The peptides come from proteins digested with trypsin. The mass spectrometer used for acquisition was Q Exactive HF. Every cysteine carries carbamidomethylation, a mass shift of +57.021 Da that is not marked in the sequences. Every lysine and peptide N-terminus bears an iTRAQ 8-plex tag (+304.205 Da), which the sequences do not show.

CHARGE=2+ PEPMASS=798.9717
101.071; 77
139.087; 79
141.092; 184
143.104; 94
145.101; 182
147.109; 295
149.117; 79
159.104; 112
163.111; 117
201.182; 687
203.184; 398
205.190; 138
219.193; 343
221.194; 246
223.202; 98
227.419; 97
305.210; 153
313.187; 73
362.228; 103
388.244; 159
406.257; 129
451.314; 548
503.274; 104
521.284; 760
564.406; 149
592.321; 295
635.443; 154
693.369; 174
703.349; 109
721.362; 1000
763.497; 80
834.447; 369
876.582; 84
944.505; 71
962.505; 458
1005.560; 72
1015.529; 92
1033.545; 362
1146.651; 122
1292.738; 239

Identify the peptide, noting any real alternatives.
TN[+0.9840]AEIQAIK [secure, 99%]

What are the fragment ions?
immonium Q: 101.07
tag ion: 305.21
internal-IQA: 313.19
b1: 406.26
y1: 451.31
b2-H2O: 503.27
b2: 521.28
y2: 564.41
b3: 592.32
y3: 635.44
a4: 693.37
b4-H2O: 703.35
b4: 721.36
y4: 763.50
b5: 834.45
y5: 876.58
b6-H2O: 944.51
b6: 962.51
b7-H2O: 1015.53
b7: 1033.55

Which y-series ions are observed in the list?
y1, y2, y3, y4 and y5.

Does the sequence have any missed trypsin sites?
There are none.

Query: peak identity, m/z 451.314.
The signal at m/z 451.314 corresponds to y1, namely the last residue (K), charge 1+.